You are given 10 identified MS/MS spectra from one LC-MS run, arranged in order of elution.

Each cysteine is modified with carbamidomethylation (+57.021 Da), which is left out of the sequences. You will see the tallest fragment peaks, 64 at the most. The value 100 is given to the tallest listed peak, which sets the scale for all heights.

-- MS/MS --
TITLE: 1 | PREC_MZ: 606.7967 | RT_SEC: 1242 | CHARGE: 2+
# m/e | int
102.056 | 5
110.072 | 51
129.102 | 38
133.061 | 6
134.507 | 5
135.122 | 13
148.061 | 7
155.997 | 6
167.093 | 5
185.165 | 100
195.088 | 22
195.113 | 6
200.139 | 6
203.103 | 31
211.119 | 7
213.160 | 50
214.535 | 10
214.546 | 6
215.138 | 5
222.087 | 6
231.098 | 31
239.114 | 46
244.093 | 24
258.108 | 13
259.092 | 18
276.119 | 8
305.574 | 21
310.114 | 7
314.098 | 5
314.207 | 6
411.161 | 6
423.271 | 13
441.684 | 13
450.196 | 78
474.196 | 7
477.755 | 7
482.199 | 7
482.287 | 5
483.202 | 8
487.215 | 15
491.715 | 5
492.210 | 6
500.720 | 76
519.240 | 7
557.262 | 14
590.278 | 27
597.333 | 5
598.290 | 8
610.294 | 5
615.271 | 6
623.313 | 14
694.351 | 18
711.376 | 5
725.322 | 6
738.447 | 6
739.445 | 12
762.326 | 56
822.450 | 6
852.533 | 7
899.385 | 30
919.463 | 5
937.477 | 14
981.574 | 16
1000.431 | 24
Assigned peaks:
- y1 +E, 148.06
- y2 +Q, 276.12
- y4 +KD, 519.24
- y5 +A, 590.28
- y7 +GD, 762.33
- y8 +H, 899.39
- y8++, 450.20
- y9 +T, 1000.43
- y9++, 500.72
- y10++ +I, 557.26
- b2 +VI, 213.16
- b3 +T, 314.21
- b6 +HGD, 623.31
- b7 +A, 694.35
- b8 +K, 822.45
- b9 +D, 937.48
- y2-H2O, 258.11
- y2-NH3, 259.09
- y8-NH3++, 441.68
- y9-H2O++, 491.72
- y9-NH3++, 492.21
- b9-H2O, 919.46
- a2, 185.17
- internal HG-CO, 167.09
- internal HG, 195.09
- internal AK, 200.14
- internal TH-CO, 211.12
- internal IT, 215.14
- internal TH, 239.11
- internal DQ, 244.09
- internal HGD, 310.11
- internal THGD, 411.16
- imm E, 102.06
- imm H, 110.07
Proposed sequence: VITHGDAKDQE 99%
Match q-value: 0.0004 | Stretches of unproven order: G5-D6

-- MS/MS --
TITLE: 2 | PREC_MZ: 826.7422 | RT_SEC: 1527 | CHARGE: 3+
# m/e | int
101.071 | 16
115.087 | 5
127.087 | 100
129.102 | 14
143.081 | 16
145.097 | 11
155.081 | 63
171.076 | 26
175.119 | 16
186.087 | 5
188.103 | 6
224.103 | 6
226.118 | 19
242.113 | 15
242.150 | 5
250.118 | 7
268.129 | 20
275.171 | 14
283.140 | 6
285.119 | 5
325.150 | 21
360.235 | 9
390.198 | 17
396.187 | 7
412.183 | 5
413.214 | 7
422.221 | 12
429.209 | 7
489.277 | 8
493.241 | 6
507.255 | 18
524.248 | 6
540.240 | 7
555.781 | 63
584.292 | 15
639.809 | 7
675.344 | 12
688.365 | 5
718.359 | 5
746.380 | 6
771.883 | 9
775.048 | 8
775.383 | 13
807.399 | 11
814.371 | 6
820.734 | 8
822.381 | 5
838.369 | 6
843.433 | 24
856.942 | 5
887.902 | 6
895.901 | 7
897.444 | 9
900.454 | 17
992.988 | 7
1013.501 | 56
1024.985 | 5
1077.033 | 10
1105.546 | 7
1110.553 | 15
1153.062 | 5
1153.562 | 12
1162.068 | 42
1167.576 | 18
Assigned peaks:
- y1 +R, 175.12
- y3 +GK, 360.24
- y4 +E, 489.28
- y6 +GE, 675.34
- y7 +A, 746.38
- y8 +P, 843.43
- y8++, 422.22
- y9 +G, 900.45
- y26+++, 807.40
- y8-H2O++, 413.21
- precursor-NH3+++, 820.73
- imm Q, 101.07
Proposed sequence: GDTGAKGEPGATGVQGPPGPAGEEGKR via the M+1 peak 90%
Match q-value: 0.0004 | Species: Mus musculus | Stretches of unproven order: D2-P18, G22-E23, G25-K26

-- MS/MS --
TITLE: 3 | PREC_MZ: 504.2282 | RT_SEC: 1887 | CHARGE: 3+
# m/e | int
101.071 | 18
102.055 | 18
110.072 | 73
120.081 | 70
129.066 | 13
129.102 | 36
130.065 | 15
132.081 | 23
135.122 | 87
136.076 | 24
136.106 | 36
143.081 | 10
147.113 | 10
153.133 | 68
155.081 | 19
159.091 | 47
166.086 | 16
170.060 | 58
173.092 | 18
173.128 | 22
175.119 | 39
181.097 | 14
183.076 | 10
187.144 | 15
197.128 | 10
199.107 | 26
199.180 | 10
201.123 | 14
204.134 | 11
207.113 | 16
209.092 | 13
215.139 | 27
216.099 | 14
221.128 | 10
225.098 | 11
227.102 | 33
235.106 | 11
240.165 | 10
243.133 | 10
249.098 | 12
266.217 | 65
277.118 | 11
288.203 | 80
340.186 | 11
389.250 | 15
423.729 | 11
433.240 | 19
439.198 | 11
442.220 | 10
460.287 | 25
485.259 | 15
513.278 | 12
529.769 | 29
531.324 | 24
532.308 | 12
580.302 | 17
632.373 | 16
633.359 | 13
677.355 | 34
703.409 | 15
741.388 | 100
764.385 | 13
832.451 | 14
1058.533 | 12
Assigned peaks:
- y1 +K(+6), 153.13
- y2 +S, 240.17
- y5 +PEN, 580.30
- y6 +P, 677.36
- y7 +S, 764.39
- y1-H2O, 135.12
- y1-NH3, 136.11
- y8-H2O++, 442.22
- imm E, 102.06
- imm H, 110.07
- imm Y, 136.08
- imm W, 159.09
Proposed sequence: WEYMHSPPENSK(+6) 85%
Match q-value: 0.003 | Species: Mus musculus | Stretches of unproven order: W1-H5, P8-N10

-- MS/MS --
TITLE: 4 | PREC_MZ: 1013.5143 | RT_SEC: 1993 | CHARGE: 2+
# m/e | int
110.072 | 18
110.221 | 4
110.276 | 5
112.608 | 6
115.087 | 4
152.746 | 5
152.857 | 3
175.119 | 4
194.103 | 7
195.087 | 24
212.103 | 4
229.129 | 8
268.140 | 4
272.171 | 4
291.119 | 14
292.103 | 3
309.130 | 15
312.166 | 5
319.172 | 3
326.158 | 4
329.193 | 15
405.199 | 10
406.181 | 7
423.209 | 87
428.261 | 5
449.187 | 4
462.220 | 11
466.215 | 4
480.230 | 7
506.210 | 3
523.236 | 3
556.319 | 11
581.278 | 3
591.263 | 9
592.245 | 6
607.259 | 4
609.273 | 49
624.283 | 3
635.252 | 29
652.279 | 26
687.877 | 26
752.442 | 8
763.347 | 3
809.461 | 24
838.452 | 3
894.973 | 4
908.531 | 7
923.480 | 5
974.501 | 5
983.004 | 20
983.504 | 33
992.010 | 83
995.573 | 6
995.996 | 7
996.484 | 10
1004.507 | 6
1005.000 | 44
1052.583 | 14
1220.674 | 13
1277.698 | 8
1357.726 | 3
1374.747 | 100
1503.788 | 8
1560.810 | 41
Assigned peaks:
- y1 +R, 175.12
- y2 +P, 272.17
- y3 +G, 329.19
- y4 +V, 428.26
- y6 +GA, 556.32
- y8 +PV, 752.44
- y9 +G, 809.46
- y10 +V, 908.53
- y12 +GS, 1052.58
- y14 +PA, 1220.67
- y15 +G, 1277.70
- y16 +P, 1374.75
- y16++, 687.88
- y17 +E, 1503.79
- y18 +G, 1560.81
- b2 +HG, 195.09
- b3 +N, 309.13
- b4 +R(cit), 466.22
- b5 +G, 523.24
- b6 +E, 652.28
- y3-NH3, 312.17
- y16-NH3, 1357.73
- b3-H2O, 291.12
- b3-NH3, 292.10
- b4-NH3, 449.19
- b5-NH3, 506.21
- b6-NH3, 635.25
- a6, 624.28
- precursor-H2O++, 1004.51
- precursor-NH3++, 1005.00
- imm H, 110.07
Proposed sequence: HGNR(cit)GEPGPAGSVGPVGAVGPR 90%
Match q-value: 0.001 | Species: Mus musculus | Stretches of unproven order: H1-G2, P9-A10, G11-S12, P15-V16, G17-A18

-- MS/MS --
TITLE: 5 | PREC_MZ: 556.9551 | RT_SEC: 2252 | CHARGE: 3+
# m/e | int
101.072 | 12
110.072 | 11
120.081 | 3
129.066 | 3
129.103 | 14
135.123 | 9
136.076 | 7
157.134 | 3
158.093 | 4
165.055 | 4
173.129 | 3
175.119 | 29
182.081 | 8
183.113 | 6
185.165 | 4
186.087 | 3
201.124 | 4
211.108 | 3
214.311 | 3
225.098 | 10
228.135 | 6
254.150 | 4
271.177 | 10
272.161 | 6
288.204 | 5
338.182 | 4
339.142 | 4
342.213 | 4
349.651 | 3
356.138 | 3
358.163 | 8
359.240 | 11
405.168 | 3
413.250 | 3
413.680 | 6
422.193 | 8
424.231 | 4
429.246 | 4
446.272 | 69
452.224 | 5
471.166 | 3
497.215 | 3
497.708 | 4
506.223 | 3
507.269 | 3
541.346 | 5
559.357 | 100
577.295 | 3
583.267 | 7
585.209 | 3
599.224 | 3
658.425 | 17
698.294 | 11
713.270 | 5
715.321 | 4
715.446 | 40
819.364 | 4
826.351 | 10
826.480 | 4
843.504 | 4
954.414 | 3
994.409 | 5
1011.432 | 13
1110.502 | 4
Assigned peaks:
- y1 +R, 175.12
- y2 +I, 288.20
- y3 +A, 359.24
- y4 +S, 446.27
- y5 +I, 559.36
- y6 +V, 658.43
- y7 +G, 715.45
- y8 +Q, 843.50
- b2 +LN, 228.14
- b4 +SH, 452.22
- b5 +M, 583.27
- b6 +D, 698.29
- b6++, 349.65
- b7 +Q, 826.35
- b7++, 413.68
- b8 +Q, 954.41
- b9 +G, 1011.43
- b9++, 506.22
- b10 +V, 1110.50
- y1-NH3, 158.09
- y2-NH3, 271.18
- y3-NH3, 342.21
- y4-NH3, 429.25
- y5-H2O, 541.35
- y8-NH3, 826.48
- y8-H2O++, 413.25
- b2-NH3, 211.11
- b7-NH3++, 405.17
- b9-NH3, 994.41
- b9-H2O++, 497.22
- b9-NH3++, 497.71
- a4, 424.23
- internal IS-CO, 173.13
- internal IS-H2O, 183.11
- internal QG, 186.09
- internal IS, 201.12
- internal SH, 225.10
- internal ISA-H2O, 254.15
- internal ISA, 272.16
- internal NSH, 339.14
- internal SHM, 356.14
- internal SHMD, 471.17
- imm Q, 101.07
- imm H, 110.07
Proposed sequence: LNSHMDQQGVISAIR 99%
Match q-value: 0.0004 | Species: Mus musculus | Stretches of unproven order: L1-N2, S3-H4

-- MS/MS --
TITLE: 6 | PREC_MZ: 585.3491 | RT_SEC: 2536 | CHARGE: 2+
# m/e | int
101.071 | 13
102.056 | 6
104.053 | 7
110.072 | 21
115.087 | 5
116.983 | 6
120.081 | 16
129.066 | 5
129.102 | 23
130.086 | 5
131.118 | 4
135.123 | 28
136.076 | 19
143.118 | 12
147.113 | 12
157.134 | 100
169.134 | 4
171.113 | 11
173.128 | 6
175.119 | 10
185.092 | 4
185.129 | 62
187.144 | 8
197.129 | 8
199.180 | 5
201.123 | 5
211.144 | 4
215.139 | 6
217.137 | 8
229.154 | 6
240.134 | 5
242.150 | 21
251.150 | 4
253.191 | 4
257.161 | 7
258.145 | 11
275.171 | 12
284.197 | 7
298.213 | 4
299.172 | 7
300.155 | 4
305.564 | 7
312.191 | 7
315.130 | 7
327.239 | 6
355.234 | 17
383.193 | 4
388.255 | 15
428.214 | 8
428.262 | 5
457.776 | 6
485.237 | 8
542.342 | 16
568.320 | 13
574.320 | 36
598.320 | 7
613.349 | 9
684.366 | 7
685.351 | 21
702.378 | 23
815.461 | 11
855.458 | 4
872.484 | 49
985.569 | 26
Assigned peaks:
- y1 +K, 147.11
- y2 +Q, 275.17
- y3 +I, 388.26
- y5 +GE, 574.32
- y6 +Q, 702.38
- y7 +I, 815.46
- y8 +G, 872.48
- y9 +L, 985.57
- b2 +AI, 185.13
- b3 +L, 298.21
- b4 +G, 355.23
- y1-H2O, 129.10
- y1-NH3, 130.09
- y2-H2O, 257.16
- y2-NH3, 258.15
- y6-H2O, 684.37
- y6-NH3, 685.35
- y8-NH3, 855.46
- a2, 157.13
- a4, 327.24
- internal LG-CO, 143.12
- internal LG, 171.11
- internal IQ, 242.15
- internal ILG, 284.20
- internal GIQ, 299.17
- internal GEI, 300.16
- internal QGE, 315.13
- internal IQGE, 428.21
- imm Q, 101.07
- imm E, 102.06
Proposed sequence: AILGIQGEIQK 99%
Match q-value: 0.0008 | Species: Mus musculus | Stretches of unproven order: A1-I2, G7-E8

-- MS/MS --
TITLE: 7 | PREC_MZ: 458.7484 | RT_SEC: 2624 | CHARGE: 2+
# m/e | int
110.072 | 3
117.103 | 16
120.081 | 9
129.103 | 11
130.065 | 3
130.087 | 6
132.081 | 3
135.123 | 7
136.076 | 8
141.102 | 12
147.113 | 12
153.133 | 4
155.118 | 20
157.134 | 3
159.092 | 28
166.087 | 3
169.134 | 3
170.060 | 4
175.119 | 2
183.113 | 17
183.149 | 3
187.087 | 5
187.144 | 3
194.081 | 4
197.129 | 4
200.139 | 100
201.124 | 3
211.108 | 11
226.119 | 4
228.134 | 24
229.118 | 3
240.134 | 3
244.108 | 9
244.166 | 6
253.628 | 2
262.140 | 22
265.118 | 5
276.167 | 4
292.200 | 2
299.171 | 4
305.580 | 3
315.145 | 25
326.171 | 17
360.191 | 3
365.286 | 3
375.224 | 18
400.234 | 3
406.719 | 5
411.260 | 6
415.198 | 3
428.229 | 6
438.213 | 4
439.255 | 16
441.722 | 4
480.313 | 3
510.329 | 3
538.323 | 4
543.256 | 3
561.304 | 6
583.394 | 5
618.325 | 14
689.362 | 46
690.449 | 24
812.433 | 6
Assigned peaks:
- y1 +K, 147.11
- y2 +D, 262.14
- y3 +L, 375.22
- y4 +W, 561.30
- y5 +G, 618.33
- y6 +A, 689.36
- b2 +NI, 228.13
- b3 +A, 299.17
- y1-H2O, 129.10
- y1-NH3, 130.09
- b2-NH3, 211.11
- a2, 200.14
- internal LD-CO, 201.12
- internal LD, 229.12
- internal GW, 244.11
- internal AGW, 315.15
- internal WLD, 415.20
- internal IAGW, 428.23
- imm W, 159.09
Proposed sequence: NIAGWLDK 99%
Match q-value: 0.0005 | Stretches of unproven order: N1-I2

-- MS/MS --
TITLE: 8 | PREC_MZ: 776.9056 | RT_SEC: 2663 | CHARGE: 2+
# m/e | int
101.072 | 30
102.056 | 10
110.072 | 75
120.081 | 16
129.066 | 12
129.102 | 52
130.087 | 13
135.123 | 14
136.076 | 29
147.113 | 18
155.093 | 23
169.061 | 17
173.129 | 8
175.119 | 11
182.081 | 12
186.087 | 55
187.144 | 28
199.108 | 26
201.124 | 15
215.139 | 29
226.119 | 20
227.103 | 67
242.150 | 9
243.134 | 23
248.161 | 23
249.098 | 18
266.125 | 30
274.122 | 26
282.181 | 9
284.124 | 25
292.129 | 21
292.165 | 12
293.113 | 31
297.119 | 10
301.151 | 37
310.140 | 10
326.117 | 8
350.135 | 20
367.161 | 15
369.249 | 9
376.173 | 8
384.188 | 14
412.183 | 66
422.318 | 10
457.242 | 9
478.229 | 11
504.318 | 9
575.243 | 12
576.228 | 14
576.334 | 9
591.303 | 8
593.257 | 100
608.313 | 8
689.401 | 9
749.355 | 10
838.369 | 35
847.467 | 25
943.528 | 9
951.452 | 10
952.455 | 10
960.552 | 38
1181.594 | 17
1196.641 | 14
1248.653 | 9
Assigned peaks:
- y1 +Y, 182.08
- y2 +Q, 310.14
- y3 +G, 367.16
- y5 +PE, 593.26
- b2 +YK, 292.17
- b4 +VL, 504.32
- b6 +NA, 689.40
- b8 +SA, 847.47
- b9 +I, 960.55
- y2-H2O, 292.13
- y2-NH3, 293.11
- y3-NH3, 350.14
- y5-H2O, 575.24
- y5-NH3, 576.23
- b9-NH3, 943.53
- internal AIP, 282.18
- internal PEG, 284.12
- internal PEGQ, 412.18
- imm Q, 101.07
- imm E, 102.06
- imm Y, 136.08
Proposed sequence: YKVLNASAIPEGQY 99%
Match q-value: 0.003 | Species: Mus musculus | Stretches of unproven order: Y1-K2, V3-L4, N5-A6, S7-A8, P10-E11

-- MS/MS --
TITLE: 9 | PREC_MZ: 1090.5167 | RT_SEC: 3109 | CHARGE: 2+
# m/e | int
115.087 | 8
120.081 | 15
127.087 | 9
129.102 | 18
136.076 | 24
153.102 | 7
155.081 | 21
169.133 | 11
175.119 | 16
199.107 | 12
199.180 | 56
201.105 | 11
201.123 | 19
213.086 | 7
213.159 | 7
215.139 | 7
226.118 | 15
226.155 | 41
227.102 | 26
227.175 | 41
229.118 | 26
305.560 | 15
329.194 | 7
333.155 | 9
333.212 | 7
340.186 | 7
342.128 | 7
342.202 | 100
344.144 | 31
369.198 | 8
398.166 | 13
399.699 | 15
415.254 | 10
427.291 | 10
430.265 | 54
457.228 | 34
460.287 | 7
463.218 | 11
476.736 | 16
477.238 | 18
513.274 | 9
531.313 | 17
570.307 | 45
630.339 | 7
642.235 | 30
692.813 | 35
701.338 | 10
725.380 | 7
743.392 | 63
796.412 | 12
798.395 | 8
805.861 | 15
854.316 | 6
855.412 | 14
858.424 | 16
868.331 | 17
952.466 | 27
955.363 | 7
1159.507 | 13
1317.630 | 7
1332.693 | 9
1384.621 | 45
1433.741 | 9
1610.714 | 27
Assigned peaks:
- y3 +KSV, 333.21
- y4 +P, 430.27
- y5 +T, 531.31
- y7 +PD, 743.39
- y8 +D, 858.42
- y11 +GDE, 1159.51
- y13 +PQ, 1384.62
- y13++, 692.81
- y15 +PE, 1610.71
- y15++, 805.86
- b2 +LL, 227.18
- b3 +D, 342.20
- b5 +LD, 570.31
- b7 +PE, 796.41
- y7-H2O, 725.38
- a2, 199.18
- internal TP, 199.11
- internal LD-CO, 201.12
- internal DP, 213.09
- internal PQ, 226.12
- internal PK, 226.16
- internal PE, 227.10
- internal LD, 229.12
- internal DPE, 342.13
- internal DLD, 344.14
- internal PQGD, 398.17
- internal LDLD, 457.23
- internal PQGDED, 642.24
Proposed sequence: LLDLDPEPQGDEDPDTPKSV 99%
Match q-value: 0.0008 | Stretches of unproven order: L4-D5, P6-E7, P8-Q9, G10-E12, P14-D15, K18-V20

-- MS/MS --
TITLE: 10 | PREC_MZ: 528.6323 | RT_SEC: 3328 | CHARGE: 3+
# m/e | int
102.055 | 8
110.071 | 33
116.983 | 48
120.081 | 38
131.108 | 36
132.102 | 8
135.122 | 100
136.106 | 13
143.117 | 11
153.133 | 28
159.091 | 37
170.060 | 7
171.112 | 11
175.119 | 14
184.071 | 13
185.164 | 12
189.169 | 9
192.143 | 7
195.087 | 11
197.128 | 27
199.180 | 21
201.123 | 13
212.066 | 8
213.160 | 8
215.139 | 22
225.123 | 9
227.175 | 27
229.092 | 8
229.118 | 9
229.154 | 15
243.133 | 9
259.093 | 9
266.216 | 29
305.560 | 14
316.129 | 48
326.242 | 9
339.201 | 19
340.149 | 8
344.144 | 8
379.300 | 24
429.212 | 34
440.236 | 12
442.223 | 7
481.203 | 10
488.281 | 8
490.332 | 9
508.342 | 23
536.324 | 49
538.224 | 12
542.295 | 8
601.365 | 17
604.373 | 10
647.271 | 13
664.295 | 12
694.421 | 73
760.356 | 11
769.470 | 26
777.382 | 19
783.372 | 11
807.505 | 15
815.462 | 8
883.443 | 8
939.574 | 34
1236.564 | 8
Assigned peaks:
- y1 +K(+6), 153.13
- y2 +L, 266.22
- y3 +I, 379.30
- y4 +E, 508.34
- y5 +W, 694.42
- y6 +I, 807.51
- b2 +NN, 229.09
- b6, 664.30
- b7 +L, 777.38
- y1-H2O, 135.12
- y1-NH3, 136.11
- y4-H2O, 490.33
- y5-NH3++, 339.20
- b2-NH3, 212.07
- b6-NH3, 647.27
- b7-NH3, 760.36
- internal IWE, 429.21
- internal LIWE, 542.30
- imm E, 102.06
- imm W, 159.09
Proposed sequence: NNGK(+6)EDLIWEILK(+6) 99%
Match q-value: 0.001 | Species: Mus musculus | Stretches of unproven order: G3-D6

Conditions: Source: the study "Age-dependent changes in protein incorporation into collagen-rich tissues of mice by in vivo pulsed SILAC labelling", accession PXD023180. Organism of origin: Mus musculus. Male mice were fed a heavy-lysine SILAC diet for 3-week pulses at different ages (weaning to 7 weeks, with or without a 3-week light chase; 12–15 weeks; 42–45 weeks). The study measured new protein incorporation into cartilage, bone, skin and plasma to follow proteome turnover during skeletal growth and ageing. Sample details: treatment: pulsed SILAC heavy lysine diet. The protein sample was treated with trypsin for digestion. Frag. method: HCD.